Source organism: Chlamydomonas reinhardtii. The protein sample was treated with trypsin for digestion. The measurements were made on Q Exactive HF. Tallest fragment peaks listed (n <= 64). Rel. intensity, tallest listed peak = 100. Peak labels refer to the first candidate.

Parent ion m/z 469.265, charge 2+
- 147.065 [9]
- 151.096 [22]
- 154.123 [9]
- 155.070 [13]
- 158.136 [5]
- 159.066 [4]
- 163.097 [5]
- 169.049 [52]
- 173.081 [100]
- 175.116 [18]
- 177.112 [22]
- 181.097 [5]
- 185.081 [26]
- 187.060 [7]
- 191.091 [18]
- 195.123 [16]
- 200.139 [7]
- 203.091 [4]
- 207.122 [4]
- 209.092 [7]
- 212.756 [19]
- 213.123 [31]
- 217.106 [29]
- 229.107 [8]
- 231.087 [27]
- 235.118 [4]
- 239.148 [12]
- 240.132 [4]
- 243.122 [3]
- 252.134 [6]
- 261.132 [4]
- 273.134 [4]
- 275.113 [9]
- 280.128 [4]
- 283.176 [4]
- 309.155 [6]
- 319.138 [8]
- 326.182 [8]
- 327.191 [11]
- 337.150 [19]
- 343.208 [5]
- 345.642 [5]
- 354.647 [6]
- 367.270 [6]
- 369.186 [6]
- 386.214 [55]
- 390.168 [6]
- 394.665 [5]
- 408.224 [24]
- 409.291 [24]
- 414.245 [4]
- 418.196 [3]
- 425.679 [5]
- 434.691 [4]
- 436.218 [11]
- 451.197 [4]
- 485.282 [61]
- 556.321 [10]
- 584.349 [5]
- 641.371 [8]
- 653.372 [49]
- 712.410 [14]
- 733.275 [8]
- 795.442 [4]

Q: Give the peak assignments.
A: 175.116 -> y_1 +R; 386.214 -> y_3 +PN; 485.282 -> y_4 +V; 584.349 -> y_5 +V; 641.371 -> y_6 +G; 712.410 -> y_7 +A; 369.186 -> y_3-NH3; 209.092 -> b_2-NH3; 280.128 -> b_3-NH3; 337.150 -> b_4-NH3; 436.218 -> b_5-NH3

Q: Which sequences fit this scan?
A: QPAGVVPNR, secure, 99%

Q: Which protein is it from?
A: assimilatory sulfite reductase (ferredoxin) (CHLRE_16g693202v5, A0A2K3CSG3), residues 108 to 116; the same sequence is also encoded elsewhere (other genes: 1).

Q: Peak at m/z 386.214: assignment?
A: The peak at m/z 386.214 is assigned to y_3, which represents the last 3 residues (PNR), charge 1+.

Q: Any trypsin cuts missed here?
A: It has none.